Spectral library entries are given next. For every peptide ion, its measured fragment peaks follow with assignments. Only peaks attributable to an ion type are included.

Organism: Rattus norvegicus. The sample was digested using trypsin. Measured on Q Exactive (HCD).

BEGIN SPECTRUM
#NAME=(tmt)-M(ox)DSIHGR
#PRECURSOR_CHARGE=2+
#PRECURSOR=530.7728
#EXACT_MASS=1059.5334
* 110.072 -> 14 [Imm-H]
* 112.087 -> 2 [Imm-R-NH3]
* 158.092 -> 2 [y1-NH3]
* 175.119 -> 9 [y1]
* 230.170 -> 5 [whole tag]
* 232.140 -> 3 [y2]
* 352.173 -> 3 [y3-NH3]
* 369.200 -> 1 [y3]
* 428.234 -> 8 [b2-CH4SO]
* 482.283 -> 1 [y4]
* 498.775 -> 100 [precursor-CH4SO²⁺]
* 515.266 -> 6 [b3-CH4SO]
* 552.288 -> 1 [y5-NH3]
* 569.315 -> 12 [y5]
* 628.350 -> 10 [b4-CH4SO]
* 684.342 -> 5 [y6]
* 692.349 -> 1 [b4]
* 765.408 -> 2 [b5-CH4SO]
* 822.428 -> 1 [b6-CH4SO]
END SPECTRUM
Certainty: confident, 99%

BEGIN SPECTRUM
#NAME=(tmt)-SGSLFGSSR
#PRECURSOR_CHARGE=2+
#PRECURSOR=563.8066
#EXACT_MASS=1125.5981
* 112.087 -> 23 [Imm-R-NH3]
* 120.081 -> 77 [Imm-F]
* 158.092 -> 48 [y1-NH3]
* 175.119 -> 94 [y1]
* 205.097 -> 7 [internal FG]
* 230.170 -> 96 [whole tag]
* 245.124 -> 37 [y2-NH3]
* 262.151 -> 10 [y2]
* 289.207 -> 14 [a1]
* 317.202 -> 16 [b1]
* 332.156 -> 10 [y3-NH3]
* 374.224 -> 8 [b2]
* 389.177 -> 13 [y4-NH3]
* 406.204 -> 14 [y4]
* 433.261 -> 12 [a3]
* 443.246 -> 6 [b3-H2O]
* 461.255 -> 49 [b3]
* 536.246 -> 15 [y5-NH3]
* 546.344 -> 37 [a4]
* 553.272 -> 14 [y5]
* 554.801 -> 42 [precursor-H2O²⁺]
* 556.329 -> 8 [b4-H2O]
* 574.339 -> 100 [b4]
* 666.356 -> 8 [y6]
* 693.413 -> 19 [a5]
* 721.407 -> 39 [b5]
* 778.429 -> 46 [b6]
* 810.411 -> 25 [y8]
* 837.467 -> 15 [a7]
* 847.449 -> 12 [b7-H2O]
* 865.460 -> 23 [b7]
* 952.489 -> 9 [b8]
END SPECTRUM
Certainty: confident, 99%

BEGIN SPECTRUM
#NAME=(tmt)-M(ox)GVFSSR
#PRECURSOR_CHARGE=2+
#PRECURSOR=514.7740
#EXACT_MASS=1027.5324
* 112.087 -> 2 [Imm-R-NH3]
* 120.081 -> 5 [Imm-F]
* 158.092 -> 5 [y1-NH3]
* 175.119 -> 10 [y1]
* 230.170 -> 10 [whole tag]
* 245.124 -> 5 [y2-NH3]
* 262.151 -> 2 [y2]
* 332.156 -> 3 [y3-NH3]
* 370.229 -> 1 [b2-CH4SO]
* 469.297 -> 8 [b3-CH4SO]
* 479.225 -> 1 [y4-NH3]
* 482.774 -> 100 [precursor-CH4SO²⁺]
* 496.252 -> 1 [y4]
* 533.296 -> 2 [b3]
* 616.365 -> 7 [b4-CH4SO]
* 652.340 -> 11 [y6]
* 703.397 -> 4 [b5-CH4SO]
* 790.431 -> 2 [b6-CH4SO]
END SPECTRUM
Certainty: confident, 99%

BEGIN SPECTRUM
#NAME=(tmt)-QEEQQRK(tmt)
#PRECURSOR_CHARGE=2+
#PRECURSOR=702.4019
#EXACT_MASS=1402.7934
* 230.170 -> 53 [whole tag]
* 330.234 -> 9 [a1]
* 358.229 -> 13 [b1]
* 376.276 -> 34 [y1]
* 394.750 -> 8 [y4²⁺]
* 459.274 -> 13 [y5²⁺]
* 487.272 -> 15 [b2]
* 514.771 -> 4 [b6²⁺]
* 515.352 -> 4 [y2-NH3]
* 588.320 -> 7 [a3]
* 616.313 -> 15 [b3]
* 643.404 -> 3 [y3-NH3]
* 660.438 -> 3 [y3]
* 693.399 -> 2 [precursor-H2O²⁺]
* 693.890 -> 100 [precursor-NH3²⁺]
* 744.372 -> 6 [b4]
* 771.471 -> 2 [y4-NH3]
* 788.493 -> 6 [y4]
* 872.431 -> 5 [b5]
* 917.539 -> 7 [y5]
* 1028.531 -> 9 [b6]
* 1029.552 -> 7 [y6-NH3]
END SPECTRUM
Certainty: confident, 99%